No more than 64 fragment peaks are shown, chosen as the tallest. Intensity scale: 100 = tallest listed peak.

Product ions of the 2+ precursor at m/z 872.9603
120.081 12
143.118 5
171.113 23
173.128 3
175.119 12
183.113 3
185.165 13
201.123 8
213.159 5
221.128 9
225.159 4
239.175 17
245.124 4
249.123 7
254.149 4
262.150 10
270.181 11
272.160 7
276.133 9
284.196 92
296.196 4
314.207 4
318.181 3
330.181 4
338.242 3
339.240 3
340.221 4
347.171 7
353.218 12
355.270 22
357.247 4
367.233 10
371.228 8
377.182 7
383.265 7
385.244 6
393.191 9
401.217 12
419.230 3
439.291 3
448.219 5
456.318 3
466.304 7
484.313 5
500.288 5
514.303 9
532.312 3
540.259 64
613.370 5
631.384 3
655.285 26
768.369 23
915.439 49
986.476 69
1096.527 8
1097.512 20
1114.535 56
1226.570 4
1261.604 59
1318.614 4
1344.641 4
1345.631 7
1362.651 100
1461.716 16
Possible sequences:
  LGLVTFQAFIDFMSR, probability 99%
Modified residues: none | Error: +2.4 ppm | Explained intensity: 87% | Cleavages seen: 13 of 14 | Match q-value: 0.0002 | Residues the ladder does not order: L1-G2
Explained peaks: 120.081 [immonium F], 143.118 [a2], 171.113 [b2], 173.128 [internal-VT-CO], 175.119 [y1], 183.113 [internal-VT-H2O], 185.165 [internal-LV-CO], 201.123 [internal-VT], 213.159 [internal-LV], 221.128 [internal-TF-CO], 245.124 [y2-NH3], 249.123 [internal-TF], 262.150 [y2], 270.181 [internal-GLV], 276.133 [internal-FQ], 284.196 [b3], 296.196 [internal-LVT-H2O], 314.207 [internal-LVT], 347.171 [internal-FQA], 355.270 [a4], 371.228 [internal-GLVT], 377.182 [internal-TFQ], 383.265 [b4], 393.191 [y3], 448.219 [internal-TFQA], 456.318 [a5], 466.304 [b5-H2O], 484.313 [b5], 540.259 [y4], 613.370 [b6-H2O], 631.384 [b6], 655.285 [y5], 768.369 [y6], 915.439 [y7], 986.476 [y8], 1096.527 [y9-H2O], 1097.512 [y9-NH3], 1114.535 [y9], 1261.604 [y10], 1344.641 [y11-H2O], 1345.631 [y11-NH3], 1362.651 [y11], 1461.716 [y12]

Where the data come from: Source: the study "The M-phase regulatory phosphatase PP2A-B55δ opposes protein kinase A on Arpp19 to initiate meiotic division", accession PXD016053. organism=Xenopus laevis. The digestion used trypsin. For these measurements the instrument was Q Exactive Plus.